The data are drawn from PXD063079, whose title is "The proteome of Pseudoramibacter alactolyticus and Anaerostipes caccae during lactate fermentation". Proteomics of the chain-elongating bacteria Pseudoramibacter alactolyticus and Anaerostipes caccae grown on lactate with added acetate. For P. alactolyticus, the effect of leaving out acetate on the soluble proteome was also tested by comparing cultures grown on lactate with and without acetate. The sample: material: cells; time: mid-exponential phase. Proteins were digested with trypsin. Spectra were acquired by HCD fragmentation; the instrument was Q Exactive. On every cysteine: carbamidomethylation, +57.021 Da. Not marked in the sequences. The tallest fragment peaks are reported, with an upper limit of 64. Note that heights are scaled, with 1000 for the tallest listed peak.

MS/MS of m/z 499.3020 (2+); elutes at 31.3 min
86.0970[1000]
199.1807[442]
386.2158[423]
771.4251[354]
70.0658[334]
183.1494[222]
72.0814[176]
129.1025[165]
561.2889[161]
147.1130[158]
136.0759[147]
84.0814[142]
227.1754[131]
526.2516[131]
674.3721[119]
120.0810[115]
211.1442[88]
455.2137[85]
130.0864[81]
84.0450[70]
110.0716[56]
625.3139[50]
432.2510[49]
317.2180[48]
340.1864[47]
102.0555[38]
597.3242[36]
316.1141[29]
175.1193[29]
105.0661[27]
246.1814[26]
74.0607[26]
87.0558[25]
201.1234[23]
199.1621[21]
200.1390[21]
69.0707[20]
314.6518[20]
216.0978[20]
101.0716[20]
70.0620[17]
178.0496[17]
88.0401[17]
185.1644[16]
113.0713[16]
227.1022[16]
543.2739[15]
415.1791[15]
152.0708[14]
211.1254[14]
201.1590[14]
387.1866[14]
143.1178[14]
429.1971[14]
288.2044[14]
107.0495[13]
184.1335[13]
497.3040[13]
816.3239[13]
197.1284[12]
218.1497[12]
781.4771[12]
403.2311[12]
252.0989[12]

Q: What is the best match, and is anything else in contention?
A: ILPIEDAVK
How sure: 99%
Not ruled out: none

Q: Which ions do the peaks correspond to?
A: 70.07 imm. P | 72.08 imm. V | 84.05 imm. E-H2O | 84.08 imm. K-NH3 | 86.10 imm. L/I | 88.04 imm. D | 102.06 imm. E | 129.10 y(1)-H2O+ | 130.09 y(1)-NH3+ | 147.11 y(1)+ | 183.15 int LP-CO | 199.18 a(2)+ | 211.14 int LP | 227.18 b(2)+ | 246.18 y(2)+ | 316.11 int EDA | 317.22 y(3)+ | 340.19 int PIE | 386.22 y(7)++ | 415.18 int EDAV | 429.20 int IEDA | 455.21 int PIED | 526.25 int PIEDA | 543.27 y(5)-H2O+ | 561.29 y(5)+ | 674.37 y(6)+ | 771.43 y(7)+